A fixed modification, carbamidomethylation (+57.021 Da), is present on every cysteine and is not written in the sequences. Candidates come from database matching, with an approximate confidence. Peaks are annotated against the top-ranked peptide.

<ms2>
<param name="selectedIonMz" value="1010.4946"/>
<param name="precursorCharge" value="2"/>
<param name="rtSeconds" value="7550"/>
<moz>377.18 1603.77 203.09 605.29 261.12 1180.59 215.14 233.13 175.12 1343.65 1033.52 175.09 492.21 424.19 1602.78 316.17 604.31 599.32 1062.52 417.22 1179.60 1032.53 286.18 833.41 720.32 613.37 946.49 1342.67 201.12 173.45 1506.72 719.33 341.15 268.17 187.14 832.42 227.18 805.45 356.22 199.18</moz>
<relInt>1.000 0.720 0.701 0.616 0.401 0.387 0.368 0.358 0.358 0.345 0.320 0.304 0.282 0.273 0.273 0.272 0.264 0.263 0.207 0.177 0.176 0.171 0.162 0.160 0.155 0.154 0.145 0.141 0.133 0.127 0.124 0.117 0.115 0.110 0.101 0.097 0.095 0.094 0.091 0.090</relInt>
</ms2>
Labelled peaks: 377.18: y3, 1603.77: y13, 203.09: b2, 605.29: y5, 261.12: internal PY, 1180.59: y10, 215.14: internal IT, 233.13: internal PY-CO, 175.12: y1, 1343.65: y11, 1033.52: y9, 175.09: a2, 492.21: y4, 424.19: internal PYY, 316.17: b3, 417.22: b4, 286.18: internal AIT, 833.41: y7, 720.32: y6, 946.49: y8, 201.12: internal SL, 1506.72: y12, 268.17: internal AIT-H2O, 187.14: internal IT-CO, 227.18: internal LI, 199.18: internal LI-CO
Candidate: MAITPYYFSLIDLN[Deamidated]SDR
Conf.: 99%
Modified residues: deamidation on N14; Calculated monoisotopic mass: 2018.9659 Da; Precursor mass error: +4.3 ppm; Explained intensity: 78%; Residues whose order the peaks leave open: M1-A2, S15-D16

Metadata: The sample was taken from Fusobacterium nucleatum subsp. nucleatum ATCC 23726. Sample conditions: strain: ATCC 23726; material: cells; genome: NZ_CP028109.1. The peptides result from digestion with trypsin. Instrument used: Orbitrap Fusion. Fragmentation used: HCD.